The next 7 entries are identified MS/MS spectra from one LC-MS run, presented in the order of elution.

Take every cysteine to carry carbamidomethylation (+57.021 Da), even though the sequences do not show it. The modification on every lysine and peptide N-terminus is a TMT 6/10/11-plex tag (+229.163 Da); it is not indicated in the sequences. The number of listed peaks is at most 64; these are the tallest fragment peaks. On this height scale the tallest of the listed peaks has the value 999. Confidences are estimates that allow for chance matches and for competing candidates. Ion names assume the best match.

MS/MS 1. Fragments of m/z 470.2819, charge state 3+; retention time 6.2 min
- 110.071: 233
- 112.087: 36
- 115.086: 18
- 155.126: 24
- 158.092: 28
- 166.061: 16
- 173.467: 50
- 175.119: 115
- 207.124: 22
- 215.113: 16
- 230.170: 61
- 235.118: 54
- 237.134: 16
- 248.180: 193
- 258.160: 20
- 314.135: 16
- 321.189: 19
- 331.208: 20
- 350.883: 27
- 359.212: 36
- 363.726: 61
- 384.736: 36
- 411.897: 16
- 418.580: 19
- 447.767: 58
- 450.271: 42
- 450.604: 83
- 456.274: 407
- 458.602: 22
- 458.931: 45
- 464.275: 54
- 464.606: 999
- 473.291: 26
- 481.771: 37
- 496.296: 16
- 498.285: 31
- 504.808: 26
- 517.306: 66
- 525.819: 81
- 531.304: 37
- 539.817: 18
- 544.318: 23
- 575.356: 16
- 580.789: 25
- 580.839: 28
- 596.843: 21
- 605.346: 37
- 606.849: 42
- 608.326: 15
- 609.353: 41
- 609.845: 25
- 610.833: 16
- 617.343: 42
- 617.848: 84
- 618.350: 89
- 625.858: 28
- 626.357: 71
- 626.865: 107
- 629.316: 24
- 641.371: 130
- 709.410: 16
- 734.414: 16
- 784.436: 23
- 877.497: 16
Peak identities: 175.12 = y1 | 331.21 = y3 | 544.32 = y5 | 641.37 = y6 | 321.19 = y6++ | 447.77 = y8++ | 525.82 = y9++ | 359.21 = b1 | 258.16 = b2++ | 384.74 = b4++ | 539.82 = b7++ | 158.09 = y1-NH3 | 215.11 = y2-NH3 | 877.50 = y8-NH3 | 517.31 = y9-NH3++ | 498.29 = b2-NH3 | 481.77 = b6-NH3++ | 531.30 = b7-NH3++ | 580.84 = b8-NH3++ | 609.35 = b9-NH3++ | 464.28 = precursor-H2O+++ | 464.61 = precursor-NH3+++ | 112.09 = immonium R-NH3 | 230.17 = cleaved tag
Candidate peptides:
* ERPRPNVVGR	99%
PTMs: only the fixed ones; Explained intensity: 49%; Bond coverage: 6 of 9; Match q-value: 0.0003; Order not shown by the fragments: P3-R4, N6-V7, V8-G9

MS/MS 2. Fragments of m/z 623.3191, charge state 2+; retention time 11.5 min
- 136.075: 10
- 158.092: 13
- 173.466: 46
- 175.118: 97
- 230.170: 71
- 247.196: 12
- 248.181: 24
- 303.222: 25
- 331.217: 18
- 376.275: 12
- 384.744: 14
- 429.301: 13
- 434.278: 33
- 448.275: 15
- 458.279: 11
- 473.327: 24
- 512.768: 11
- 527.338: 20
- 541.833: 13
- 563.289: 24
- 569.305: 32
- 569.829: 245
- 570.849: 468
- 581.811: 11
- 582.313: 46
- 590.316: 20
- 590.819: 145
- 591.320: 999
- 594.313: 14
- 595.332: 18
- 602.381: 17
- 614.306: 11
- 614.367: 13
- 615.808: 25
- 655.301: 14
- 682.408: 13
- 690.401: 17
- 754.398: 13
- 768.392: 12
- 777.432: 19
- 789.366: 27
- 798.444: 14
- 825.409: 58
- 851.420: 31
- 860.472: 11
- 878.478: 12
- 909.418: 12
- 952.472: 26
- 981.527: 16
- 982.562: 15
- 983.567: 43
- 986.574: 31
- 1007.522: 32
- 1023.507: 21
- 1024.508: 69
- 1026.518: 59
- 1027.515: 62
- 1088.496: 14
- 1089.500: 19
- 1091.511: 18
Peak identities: 175.12 = y1 | 655.30 = y5 | 768.39 = y6 | 331.22 = b1 | 754.40 = b4 | 158.09 = y1-NH3 | 851.42 = y7-CH4SO | 527.34 = b3-CH4SO | 690.40 = b4-CH4SO | 777.43 = b5-CH4SO | 878.48 = b6-CH4SO | 1007.52 = b7-CH4SO | 303.22 = a1 | 591.32 = precursor-CH4SO++ | 136.08 = immonium Y | 230.17 = cleaved tag
Candidate peptides:
* TM[+15.9949]IYSTER	90%
PTMs: oxidation on M2; Explained intensity: 43%; Bond coverage: 5 of 7; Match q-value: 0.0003; Order not shown by the fragments: S5-E7

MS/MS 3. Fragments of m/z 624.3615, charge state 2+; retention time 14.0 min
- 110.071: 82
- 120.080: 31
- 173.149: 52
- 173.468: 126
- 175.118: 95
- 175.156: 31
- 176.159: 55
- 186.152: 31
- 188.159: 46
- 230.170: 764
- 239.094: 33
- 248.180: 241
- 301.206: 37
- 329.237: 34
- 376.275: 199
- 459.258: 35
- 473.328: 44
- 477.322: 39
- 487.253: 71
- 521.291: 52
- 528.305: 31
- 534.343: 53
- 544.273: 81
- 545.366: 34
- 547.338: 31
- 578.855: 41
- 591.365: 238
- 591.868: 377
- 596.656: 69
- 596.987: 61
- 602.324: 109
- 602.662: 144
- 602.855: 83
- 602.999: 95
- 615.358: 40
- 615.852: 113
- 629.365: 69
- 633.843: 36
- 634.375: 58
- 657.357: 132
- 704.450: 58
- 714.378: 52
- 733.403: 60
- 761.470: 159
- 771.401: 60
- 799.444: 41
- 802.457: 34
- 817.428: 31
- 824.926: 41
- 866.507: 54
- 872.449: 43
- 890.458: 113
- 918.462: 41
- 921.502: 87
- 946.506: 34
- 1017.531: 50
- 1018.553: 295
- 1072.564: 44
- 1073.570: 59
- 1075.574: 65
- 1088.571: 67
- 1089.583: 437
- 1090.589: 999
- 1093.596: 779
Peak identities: 376.28 = y1 | 477.32 = y2 | 534.34 = y3 | 591.37 = y4 | 704.45 = y5 | 761.47 = y6 | 921.50 = y7 | 487.25 = b2 | 544.27 = b3 | 657.36 = b4 | 714.38 = b5 | 771.40 = b6 | 872.45 = b7 | 459.26 = a2 | 629.37 = a4 | 615.36 = precursor-H2O++ | 615.85 = precursor-NH3++ | 230.17 = cleaved tag
Candidate peptides:
* PCGLGGTK	99%
PTMs: only the fixed ones; Explained intensity: 30%; Bond coverage: 7 of 7; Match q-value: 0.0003; Order not shown by the fragments: none

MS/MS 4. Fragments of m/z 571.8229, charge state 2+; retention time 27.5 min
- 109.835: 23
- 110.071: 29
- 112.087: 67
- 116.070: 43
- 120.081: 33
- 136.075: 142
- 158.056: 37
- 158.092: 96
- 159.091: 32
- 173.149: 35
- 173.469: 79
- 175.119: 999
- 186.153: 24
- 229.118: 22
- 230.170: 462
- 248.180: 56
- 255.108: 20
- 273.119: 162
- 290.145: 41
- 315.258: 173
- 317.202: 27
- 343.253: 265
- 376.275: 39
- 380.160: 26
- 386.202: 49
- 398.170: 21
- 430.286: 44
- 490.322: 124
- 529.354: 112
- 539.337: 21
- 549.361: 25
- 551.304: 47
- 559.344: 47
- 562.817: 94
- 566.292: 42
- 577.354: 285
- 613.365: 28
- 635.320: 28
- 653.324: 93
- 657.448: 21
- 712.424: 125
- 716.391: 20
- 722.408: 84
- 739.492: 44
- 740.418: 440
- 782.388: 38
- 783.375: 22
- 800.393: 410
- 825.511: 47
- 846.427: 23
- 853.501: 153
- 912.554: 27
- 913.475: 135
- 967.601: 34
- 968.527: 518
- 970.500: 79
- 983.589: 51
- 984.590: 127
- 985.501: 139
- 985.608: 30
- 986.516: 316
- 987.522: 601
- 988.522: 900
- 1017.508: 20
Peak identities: 175.12 = y1 | 290.15 = y2 | 566.29 = y4 | 653.32 = y5 | 800.39 = y6 | 343.25 = b1 | 490.32 = b2 | 577.35 = b3 | 740.42 = b4 | 853.50 = b5 | 968.53 = b6 | 158.09 = y1-NH3 | 273.12 = y2-NH3 | 386.20 = y3-NH3 | 635.32 = y5-H2O | 782.39 = y6-H2O | 559.34 = b3-H2O | 722.41 = b4-H2O | 315.26 = a1 | 549.36 = a3 | 712.42 = a4 | 825.51 = a5 | 562.82 = precursor-H2O++ | 229.12 = internal ID | 380.16 = internal FSY-H2O | 398.17 = internal FSY | 112.09 = immonium R-NH3 | 120.08 = immonium F | 136.08 = immonium Y | 230.17 = cleaved tag
Candidate peptides:
* IFSYIDR	99%
PTMs: only the fixed ones; Explained intensity: 61%; Bond coverage: 6 of 6; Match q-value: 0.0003; Order not shown by the fragments: none
Another precursor seems to contribute: SLVPLLDR, charge 2, m/z 571.36; its peaks: 430.29 = b2 | 529.35 = b3 | 613.37 = y5 | 739.49 = b5 | 967.60 = b7

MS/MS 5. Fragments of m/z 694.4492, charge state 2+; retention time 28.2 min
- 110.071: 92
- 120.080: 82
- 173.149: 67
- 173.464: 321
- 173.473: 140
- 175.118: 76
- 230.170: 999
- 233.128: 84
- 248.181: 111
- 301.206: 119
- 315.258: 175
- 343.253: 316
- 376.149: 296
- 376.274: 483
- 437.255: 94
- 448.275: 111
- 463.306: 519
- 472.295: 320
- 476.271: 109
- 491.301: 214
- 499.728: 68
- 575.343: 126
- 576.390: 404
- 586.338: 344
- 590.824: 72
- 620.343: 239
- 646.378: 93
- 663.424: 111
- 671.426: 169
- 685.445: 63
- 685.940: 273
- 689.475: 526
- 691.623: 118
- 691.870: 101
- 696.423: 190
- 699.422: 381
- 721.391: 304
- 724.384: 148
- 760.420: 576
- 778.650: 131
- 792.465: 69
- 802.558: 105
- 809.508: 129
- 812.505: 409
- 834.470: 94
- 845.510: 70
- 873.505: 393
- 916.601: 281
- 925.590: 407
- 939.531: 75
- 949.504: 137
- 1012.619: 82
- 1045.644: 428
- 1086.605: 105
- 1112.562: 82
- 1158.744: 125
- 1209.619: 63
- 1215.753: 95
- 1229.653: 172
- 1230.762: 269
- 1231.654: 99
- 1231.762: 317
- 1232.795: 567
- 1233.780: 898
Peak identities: 376.27 = y1 | 463.31 = y2 | 576.39 = y3 | 689.48 = y4 | 802.56 = y5 | 916.60 = y6 | 1045.64 = y7 | 343.25 = b1 | 472.30 = b2 | 586.34 = b3 | 699.42 = b4 | 812.51 = b5 | 925.59 = b6 | 1012.62 = b7 | 315.26 = a1 | 671.43 = a4 | 685.45 = precursor-H2O++ | 685.94 = precursor-NH3++ | 230.17 = cleaved tag
Candidate peptides:
* IENILISK	99%
PTMs: only the fixed ones; Explained intensity: 46%; Bond coverage: 7 of 7; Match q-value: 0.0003; Order not shown by the fragments: none

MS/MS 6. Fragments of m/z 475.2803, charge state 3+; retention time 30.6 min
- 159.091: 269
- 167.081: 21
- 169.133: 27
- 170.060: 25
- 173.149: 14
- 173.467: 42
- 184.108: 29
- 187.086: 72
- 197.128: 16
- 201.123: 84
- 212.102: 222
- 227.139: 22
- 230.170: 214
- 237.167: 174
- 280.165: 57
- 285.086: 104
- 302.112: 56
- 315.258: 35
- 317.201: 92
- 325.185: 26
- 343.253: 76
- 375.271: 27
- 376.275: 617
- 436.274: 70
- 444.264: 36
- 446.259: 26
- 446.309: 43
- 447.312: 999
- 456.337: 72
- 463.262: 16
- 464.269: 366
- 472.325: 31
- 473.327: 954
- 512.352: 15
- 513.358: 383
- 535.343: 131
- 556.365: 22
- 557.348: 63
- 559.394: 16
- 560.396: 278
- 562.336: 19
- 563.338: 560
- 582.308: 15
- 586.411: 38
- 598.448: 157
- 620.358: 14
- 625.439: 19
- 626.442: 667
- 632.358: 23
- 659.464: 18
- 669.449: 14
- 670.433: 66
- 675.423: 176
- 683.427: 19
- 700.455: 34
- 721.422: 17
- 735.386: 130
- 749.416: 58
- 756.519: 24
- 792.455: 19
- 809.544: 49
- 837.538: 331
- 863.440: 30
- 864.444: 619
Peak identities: 376.28 = y1 | 447.31 = y2 | 560.40 = y3 | 675.42 = y4 | 317.20 = b1 | 464.27 = b2 | 563.34 = b3 | 749.42 = b4 | 864.44 = b5 | 446.26 = b2-H2O | 436.27 = a2 | 535.34 = a3 | 721.42 = a4 | 302.11 = internal WD | 159.09 = immonium W | 230.17 = cleaved tag
Candidate peptides:
* SFVWDIAK	99%
PTMs: only the fixed ones; Explained intensity: 51%; Bond coverage: 7 of 7; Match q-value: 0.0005; Order not shown by the fragments: none
Another precursor seems to contribute: ILGLPNLPK, charge 3, m/z 474.99; its peaks: 456.34 = b2 | 473.33 = y2 | 513.36 = b3 | 586.41 = y3 | 626.44 = b4 | 700.46 = y4 | 837.54 = b6

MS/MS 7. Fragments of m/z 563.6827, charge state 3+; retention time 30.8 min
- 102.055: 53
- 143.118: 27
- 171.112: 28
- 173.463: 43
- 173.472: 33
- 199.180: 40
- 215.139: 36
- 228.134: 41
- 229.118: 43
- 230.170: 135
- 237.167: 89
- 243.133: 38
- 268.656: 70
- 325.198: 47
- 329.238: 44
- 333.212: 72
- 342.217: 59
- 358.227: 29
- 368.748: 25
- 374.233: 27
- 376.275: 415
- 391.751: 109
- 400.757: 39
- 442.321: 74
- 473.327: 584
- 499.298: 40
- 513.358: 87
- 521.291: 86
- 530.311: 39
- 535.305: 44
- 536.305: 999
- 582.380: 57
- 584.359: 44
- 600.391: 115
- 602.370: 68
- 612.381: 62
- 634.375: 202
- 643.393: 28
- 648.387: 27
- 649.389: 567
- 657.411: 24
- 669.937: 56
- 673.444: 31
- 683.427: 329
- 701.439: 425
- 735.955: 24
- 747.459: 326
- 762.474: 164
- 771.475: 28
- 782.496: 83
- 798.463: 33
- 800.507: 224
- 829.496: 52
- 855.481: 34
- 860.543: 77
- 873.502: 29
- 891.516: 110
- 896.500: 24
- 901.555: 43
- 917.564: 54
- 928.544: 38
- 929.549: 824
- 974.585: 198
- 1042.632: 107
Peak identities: 376.28 = y1 | 473.33 = y2 | 237.17 = y2++ | 602.37 = y3 | 829.50 = y6 | 358.23 = b1 | 521.29 = b2 | 634.38 = b3 | 747.46 = b4 | 860.54 = b5 | 917.56 = b6 | 974.59 = b7 | 584.36 = y3-H2O | 228.13 = internal LGG | 102.06 = immonium E | 230.17 = cleaved tag
Candidate peptides:
* QYLLLGGLEPK	99%
PTMs: only the fixed ones; Explained intensity: 31%; Bond coverage: 10 of 10; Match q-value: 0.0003; Order not shown by the fragments: none
Another precursor seems to contribute: VIASTVEILCK, charge 3, m/z 564.34; its peaks: 442.32 = b2 | 513.36 = b3 | 536.31 = y2 | 600.39 = b4 | 649.39 = y3 | 701.44 = b5 | 762.47 = y4 | 800.51 = b6 | 891.52 = y5 | 929.55 = b7 | 1042.63 = b8

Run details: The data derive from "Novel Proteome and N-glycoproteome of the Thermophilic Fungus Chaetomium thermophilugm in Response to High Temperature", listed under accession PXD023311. Derived from Thermochaetoides thermophila. The sample: strain: CGMCC 3.17990; material: mycelium; medium: CCM medium; time: 3 days growth; temperature: 30, 50 and 55 °C mixed in one TMT set; fraction: 18. Protease: trypsin. The instrument was Q Exactive Plus, and the fragmentation method was HCD.